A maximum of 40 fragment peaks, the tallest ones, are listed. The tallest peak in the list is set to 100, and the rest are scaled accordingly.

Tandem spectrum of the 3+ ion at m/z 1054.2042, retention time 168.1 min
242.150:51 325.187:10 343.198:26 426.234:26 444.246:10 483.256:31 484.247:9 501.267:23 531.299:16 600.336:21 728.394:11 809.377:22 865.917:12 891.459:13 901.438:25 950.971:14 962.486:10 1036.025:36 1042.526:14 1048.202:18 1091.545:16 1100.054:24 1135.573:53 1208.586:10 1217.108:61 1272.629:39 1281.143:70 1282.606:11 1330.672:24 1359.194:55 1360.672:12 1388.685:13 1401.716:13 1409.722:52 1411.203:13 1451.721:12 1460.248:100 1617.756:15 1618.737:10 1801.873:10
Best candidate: [+57.0215]-ALTTGVQYAQGLVALGGDDEQLEKDNNKR
Estimated probability: 0.75
Alternatives: none
Ion assignments:
  242.15 b2+
  325.19 b3-H2O+
  343.20 b3+
  426.23 b4-H2O+
  444.25 b4+
  483.26 b5-H2O+
  501.27 b5+
  531.30 y4+
  600.34 b6+
  728.39 b7+
  809.38 y14++
  865.92 y15++
  891.46 b8+
  901.44 y16++
  950.97 y17++
  962.49 b9+
  1036.03 y19++
  1048.20 parent-H2O+++
  1091.55 y20-NH3++
  1100.05 y20++
  1135.57 y21++
  1208.59 y22-NH3++
  1217.11 y22++
  1272.63 y23-NH3++
  1281.14 y23++
  1330.67 y24++
  1359.19 y25++
  1388.69 y11+
  1409.72 y26++
  1451.72 y27-NH3++
  1460.25 y27++
  1617.76 y14+
  1801.87 y16+

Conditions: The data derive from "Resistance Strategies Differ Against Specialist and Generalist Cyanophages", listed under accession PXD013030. Sample conditions: organism: Synechococcus; treatment: cyanophage infection. Digest: trypsin. Run on Q Exactive, fragmented with HCD.